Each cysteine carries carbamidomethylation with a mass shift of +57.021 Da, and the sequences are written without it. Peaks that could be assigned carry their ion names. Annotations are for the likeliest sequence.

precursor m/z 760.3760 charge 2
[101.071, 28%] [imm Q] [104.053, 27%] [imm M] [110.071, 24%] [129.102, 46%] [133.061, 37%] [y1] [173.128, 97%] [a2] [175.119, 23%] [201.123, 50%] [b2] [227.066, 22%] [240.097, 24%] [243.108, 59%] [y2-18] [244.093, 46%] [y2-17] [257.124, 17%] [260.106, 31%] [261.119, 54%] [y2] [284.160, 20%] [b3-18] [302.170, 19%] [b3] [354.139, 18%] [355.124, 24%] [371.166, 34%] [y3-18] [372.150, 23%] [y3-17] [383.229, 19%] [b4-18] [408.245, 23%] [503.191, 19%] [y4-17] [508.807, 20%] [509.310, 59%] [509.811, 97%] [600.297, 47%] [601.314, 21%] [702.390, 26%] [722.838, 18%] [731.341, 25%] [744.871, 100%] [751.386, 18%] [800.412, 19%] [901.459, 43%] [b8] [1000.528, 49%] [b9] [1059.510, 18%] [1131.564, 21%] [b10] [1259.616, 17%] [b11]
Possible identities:
- TVTVKEDQVMQQN	0.99
Molecular formula: C62H106N18O24S
Precursor mass error: +1.7 ppm
Explained intensity: 48%
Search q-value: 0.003
Protein match: Myosin-7 (MYH7, P12883)
Residues: 68-80
Taxon: Homo sapiens
Observed mass: 1518.737 Da
Termini: one end was not made by the enzyme

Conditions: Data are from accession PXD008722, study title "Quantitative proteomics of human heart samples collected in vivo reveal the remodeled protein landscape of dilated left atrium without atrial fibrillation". Sample from Homo sapiens. Recorded for this sample: material: right atrium biopsy; clinical group: mitral valve regurgitation; fraction: 2. The digesting enzyme was trypsin. Fragmentation was carried out by HCD, with Q Exactive as the instrument.